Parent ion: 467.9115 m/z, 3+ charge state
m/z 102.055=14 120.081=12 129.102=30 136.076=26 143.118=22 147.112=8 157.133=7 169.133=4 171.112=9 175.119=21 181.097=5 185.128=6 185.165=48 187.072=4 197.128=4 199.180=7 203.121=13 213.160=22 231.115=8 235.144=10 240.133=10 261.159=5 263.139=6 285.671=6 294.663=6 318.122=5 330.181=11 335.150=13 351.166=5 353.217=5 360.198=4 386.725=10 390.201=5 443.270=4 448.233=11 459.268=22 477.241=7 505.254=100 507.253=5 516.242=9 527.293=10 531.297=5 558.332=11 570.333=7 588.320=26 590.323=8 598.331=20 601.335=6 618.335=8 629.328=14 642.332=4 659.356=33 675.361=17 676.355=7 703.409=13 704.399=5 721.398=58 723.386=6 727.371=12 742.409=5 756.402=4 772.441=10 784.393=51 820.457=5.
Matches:
* ARELGAEGIGLC(+57.02)R - 90%
Mods: carbamidomethylation on C12; Molecular formula: C57H100N20O19S; Monoisotopic mass: 1400.7194 Da; Intensity explained: 34%; Neutral mass: 1400.713 Da; Residues whose order the peaks leave open: A1-G5
What each peak is:
- 175.119: y1
- 335.150: y2
- 448.233: y3
- 505.254: y4
- 618.335: y5
- 675.361: y6
- 527.293: b5
- 598.331: b6
- 727.371: b7
- 784.393: b8
- 318.122: y2-17
- 570.333: a6
- 756.402: a8
- 102.055: immonium E

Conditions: Proteolytic enzyme: trypsin.